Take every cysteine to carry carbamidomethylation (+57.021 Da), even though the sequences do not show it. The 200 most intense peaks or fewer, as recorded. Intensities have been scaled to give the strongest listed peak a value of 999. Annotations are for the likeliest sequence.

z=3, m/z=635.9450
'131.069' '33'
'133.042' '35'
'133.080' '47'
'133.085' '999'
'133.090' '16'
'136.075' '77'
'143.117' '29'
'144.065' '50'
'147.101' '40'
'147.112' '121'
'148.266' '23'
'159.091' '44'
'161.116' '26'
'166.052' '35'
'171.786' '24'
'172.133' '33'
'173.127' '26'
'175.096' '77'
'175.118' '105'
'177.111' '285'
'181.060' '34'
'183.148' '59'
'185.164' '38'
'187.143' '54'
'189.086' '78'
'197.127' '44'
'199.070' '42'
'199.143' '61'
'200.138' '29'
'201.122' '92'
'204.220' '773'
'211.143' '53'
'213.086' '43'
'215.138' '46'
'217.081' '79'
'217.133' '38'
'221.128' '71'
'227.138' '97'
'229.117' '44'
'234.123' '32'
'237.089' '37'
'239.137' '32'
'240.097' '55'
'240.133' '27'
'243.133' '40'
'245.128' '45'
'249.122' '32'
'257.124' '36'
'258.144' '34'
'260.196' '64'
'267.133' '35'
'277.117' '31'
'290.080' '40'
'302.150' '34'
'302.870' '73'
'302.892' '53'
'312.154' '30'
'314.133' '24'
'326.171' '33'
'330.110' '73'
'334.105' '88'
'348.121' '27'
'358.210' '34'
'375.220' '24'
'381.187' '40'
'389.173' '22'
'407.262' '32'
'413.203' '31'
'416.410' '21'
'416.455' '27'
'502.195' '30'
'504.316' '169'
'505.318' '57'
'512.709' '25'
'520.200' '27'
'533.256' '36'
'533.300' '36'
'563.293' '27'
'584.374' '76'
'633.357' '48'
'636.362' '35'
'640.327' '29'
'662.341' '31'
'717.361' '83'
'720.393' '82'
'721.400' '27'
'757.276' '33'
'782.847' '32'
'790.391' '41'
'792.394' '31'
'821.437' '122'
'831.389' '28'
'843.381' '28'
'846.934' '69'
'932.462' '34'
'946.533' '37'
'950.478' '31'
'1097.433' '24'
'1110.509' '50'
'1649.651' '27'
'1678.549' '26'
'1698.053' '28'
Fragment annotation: 147.11 [y1+], 260.20 [y2+], 407.26 [y3+], 504.32 [y4+], 633.36 [y5+], 720.39 [y6+], 821.44 [y7+], 950.48 [y8+], 1110.51 [y9+], 217.08 [b2+], 348.12 [b3+], 520.20 [b5+], 932.46 [y8-H2O+], 199.07 [b2-H2O+], 330.11 [b3-H2O+], 502.20 [b5-H2O+], 189.09 [a2+], 133.04 [immonium C(cam)], 505.32 [y4+ isotope], 721.40 [y6+ isotope]
Interpretation: DTMATFECETSEPFIK, confident
Formula: C82H124N18O30S2 | Calculated mass: 1904.8172 Da | Matched intensity: 19% | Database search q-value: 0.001 | Protein's organism: Mus musculus | Observed mass: 1904.813 Da | Order not fixed by the main ion series: D1-T2, A4-T5, F6-E7

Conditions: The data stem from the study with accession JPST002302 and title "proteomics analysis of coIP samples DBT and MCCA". The sample was taken from Mus musculus. Peptides were produced with trypsin as the protease. For these measurements the instrument was Q Exactive and fragmentation was done by HCD.